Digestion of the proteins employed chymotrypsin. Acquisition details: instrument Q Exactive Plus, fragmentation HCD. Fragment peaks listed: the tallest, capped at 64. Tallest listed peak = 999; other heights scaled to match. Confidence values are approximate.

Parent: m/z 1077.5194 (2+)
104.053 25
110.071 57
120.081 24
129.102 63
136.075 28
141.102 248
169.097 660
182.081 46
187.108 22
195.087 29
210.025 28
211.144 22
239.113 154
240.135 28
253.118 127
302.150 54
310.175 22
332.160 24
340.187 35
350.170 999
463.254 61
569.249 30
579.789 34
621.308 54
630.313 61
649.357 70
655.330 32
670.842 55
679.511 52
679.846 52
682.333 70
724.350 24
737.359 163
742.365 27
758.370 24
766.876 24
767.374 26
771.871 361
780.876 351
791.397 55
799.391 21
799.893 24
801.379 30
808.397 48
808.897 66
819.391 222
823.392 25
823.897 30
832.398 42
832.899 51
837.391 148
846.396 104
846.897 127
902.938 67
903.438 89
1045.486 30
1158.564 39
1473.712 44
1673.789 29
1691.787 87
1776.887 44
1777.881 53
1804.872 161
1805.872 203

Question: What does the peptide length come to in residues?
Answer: 19 amino acid residues.

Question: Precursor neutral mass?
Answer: 2153.024 Da; that is (m/z − 1.00728) times 2.

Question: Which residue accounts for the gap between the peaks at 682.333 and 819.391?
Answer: The gap equals 137.058 and corresponds to histidine (H), which has a residue mass of 137.059.

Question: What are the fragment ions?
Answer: y3 = 350.17, internal PA = 169.10, b14-H2O^2 = 771.87, b14^2 = 780.88, internal PA-CO = 141.10, b7 = 819.39, b16 M+1 = 1805.87, b13^2 = 737.36, b16 = 1804.87, b2 = 239.11, b15-H2O^2 = 837.39, b15^2 M+1 = 846.90, y2 = 253.12, b15^2 = 846.40, b16^2 M+1 = 903.44, b15 = 1691.79, b6 = 682.33, b16^2 = 902.94, y4 = 463.25, b11^2 = 630.31, immonium H = 110.07, a7 = 791.40, b12-H2O^2 = 670.84, b11-H2O^2 = 621.31, b12^2 = 679.85, y1 = 182.08, b13 = 1473.71, b10 = 1158.56, internal PEL = 340.19, b10^2 = 579.79, internal PELTVD = 655.33, b9 = 1045.49, b5 = 569.25, b7-H2O = 801.38, internal HG = 195.09, immonium Y = 136.08, immonium M = 104.05, y3-H2O = 332.16, internal IP = 211.14

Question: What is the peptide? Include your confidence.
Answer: THGC[Carbamidomethyl]ILHPELTVDSMIPAY, confident

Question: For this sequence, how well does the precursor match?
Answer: The m/z should be 1077.5216 in theory, so the error is -2.0 ppm.

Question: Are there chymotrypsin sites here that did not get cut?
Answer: 2 missed: after L6 and L10.